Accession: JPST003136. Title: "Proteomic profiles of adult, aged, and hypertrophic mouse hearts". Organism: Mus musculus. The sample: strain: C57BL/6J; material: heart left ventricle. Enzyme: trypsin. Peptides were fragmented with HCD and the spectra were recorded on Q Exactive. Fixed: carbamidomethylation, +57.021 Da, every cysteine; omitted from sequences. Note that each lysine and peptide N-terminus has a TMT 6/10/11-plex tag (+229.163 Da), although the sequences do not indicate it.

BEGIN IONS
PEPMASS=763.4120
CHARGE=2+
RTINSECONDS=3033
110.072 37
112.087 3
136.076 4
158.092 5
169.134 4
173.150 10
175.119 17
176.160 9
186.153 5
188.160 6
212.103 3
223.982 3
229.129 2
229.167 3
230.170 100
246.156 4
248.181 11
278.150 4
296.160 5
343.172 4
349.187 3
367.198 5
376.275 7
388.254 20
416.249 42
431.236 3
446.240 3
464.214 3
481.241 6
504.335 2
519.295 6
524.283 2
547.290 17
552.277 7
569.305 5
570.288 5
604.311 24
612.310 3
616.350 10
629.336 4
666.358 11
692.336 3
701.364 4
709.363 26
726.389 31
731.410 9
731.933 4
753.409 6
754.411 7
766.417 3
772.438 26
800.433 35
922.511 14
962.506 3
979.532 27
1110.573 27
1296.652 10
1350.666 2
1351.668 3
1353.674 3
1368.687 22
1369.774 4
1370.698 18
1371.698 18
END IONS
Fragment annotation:
175.119  y1
246.156  y2
431.236  y4
629.336  y6
726.389  y7
922.511  y9
979.532  y10
1110.573  y11
416.249  b1
547.290  b2
604.311  b3
701.364  b4
800.433  b5
158.092  y1-NH3
229.129  y2-NH3
343.172  y3-NH3
612.310  y6-NH3
709.363  y7-NH3
962.506  y10-NH3
388.254  a1
519.295  a2
772.438  a5
754.411  precursor-H2O^2
278.150  internal-PPT-H2O
296.160  internal-PPT
367.198  internal-PPTA
481.241  internal-PPTAN
552.277  internal-PPTANA
112.087  imm R-NH3
230.170  whole tag
Putative IDs:
* WMGPVPPTANAR 99%
PTMs: only the fixed ones | Bonds covered: 9 of 11 | Taxon: Mus musculus | Measured neutral mass: 1524.809 Da | Residues the ladder does not order: P7-T8, A9-N10